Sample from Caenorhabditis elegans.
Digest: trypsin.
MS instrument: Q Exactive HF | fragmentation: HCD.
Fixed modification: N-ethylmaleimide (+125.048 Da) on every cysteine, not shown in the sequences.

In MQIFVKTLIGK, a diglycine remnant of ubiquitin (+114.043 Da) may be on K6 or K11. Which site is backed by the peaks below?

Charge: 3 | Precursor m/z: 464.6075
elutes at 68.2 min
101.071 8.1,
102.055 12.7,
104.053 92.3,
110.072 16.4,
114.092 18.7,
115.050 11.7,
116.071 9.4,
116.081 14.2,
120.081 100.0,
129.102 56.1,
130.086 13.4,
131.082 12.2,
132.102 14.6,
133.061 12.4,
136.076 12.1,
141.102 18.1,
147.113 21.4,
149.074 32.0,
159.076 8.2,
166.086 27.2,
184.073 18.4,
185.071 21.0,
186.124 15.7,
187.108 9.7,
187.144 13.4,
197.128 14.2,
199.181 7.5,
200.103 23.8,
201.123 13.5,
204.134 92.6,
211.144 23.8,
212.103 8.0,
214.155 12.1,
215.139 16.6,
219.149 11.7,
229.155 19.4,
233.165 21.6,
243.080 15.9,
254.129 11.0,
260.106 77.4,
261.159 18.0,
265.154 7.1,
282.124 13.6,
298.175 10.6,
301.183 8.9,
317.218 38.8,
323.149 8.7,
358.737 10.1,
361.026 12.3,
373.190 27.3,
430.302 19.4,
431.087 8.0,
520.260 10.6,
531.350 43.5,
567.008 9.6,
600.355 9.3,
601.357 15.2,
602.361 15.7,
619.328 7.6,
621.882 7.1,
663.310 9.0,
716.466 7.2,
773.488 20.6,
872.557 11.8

What is seen for y2 at 204.134, y3 at 317.218 and y5 at 531.350 fits K6 and does not fit K11. The modification is on K6: MQIFVK(gg)TLIGK.

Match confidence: 99%
Fragment annotation: Imm-F 120.08; y2 204.13; Imm-M 104.05; b2 260.11; y1-H2O 129.10; y5 531.35; y3 317.22; b3 373.19; int(IF-CO) 233.17; y1 147.11; y6 773.49; y4 430.30; int(IF) 261.16; int(TL) 215.14; b2-NH3 243.08; y2-H2O 186.12; int(TL-H2O) 197.13; y1-NH3 130.09; int(TL-CO) 187.14; y7 872.56; b4 520.26; y2-NH3 187.11; Imm-Q 101.07; b5 619.33; y10-H2O^2 621.88